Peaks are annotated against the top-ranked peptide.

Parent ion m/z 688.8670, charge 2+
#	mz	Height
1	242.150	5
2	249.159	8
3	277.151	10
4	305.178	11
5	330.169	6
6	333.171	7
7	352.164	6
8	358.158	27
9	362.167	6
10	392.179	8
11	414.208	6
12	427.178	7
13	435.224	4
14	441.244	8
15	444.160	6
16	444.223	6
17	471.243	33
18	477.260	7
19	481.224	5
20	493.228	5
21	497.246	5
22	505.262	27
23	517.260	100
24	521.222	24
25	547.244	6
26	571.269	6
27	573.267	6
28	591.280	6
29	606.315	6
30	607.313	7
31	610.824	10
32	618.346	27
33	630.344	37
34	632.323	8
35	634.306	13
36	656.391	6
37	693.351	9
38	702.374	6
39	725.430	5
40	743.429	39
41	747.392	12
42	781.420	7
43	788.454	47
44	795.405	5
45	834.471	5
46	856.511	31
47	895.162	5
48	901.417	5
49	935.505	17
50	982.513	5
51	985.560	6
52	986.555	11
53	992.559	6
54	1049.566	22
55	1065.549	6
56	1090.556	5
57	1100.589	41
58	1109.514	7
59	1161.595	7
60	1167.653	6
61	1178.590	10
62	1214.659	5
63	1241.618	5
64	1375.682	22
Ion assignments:
* 305.178 = y3
* 517.260 = y5
* 630.344 = y6
* 743.429 = y7
* 856.511 = y8
* 985.560 = y9
* 1100.589 = y10
* 277.151 = b2
* 392.179 = b3
* 521.222 = b4
* 634.306 = b5
* 747.392 = b6
* 249.159 = a2
* 493.228 = a4
* 606.315 = a5
* 358.158 = internal IDE
* 471.243 = internal IDEL
Best hit: YIDELLIPDSAK
Est. probability: 0.99
Modified residues: none; Formula: C63H101N13O21; Monoisotopic mass: 1375.7235 Da; Mass error: -2.9 ppm; Explained intensity: 49%; Cleavages seen: 7 of 11; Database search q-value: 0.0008; From protein: Transforming growth factor-beta-induced protein ig-h3 (TGFBI, Q15582); Location: 366-377; Protein's organism: Homo sapiens; Precursor neutral mass: 1375.719 Da

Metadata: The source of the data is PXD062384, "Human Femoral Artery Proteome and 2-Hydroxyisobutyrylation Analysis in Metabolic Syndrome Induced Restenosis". organism=Homo sapiens. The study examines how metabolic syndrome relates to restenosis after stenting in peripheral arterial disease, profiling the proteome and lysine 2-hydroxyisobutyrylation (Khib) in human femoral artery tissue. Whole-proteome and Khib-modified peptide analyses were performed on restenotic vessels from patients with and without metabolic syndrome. Protein digestion was performed with trypsin. Acquisition was done on timsTOF Pro. These are deconvoluted peaks, so an ion of higher charge, the precursor included, can appear at its 1+ m/z.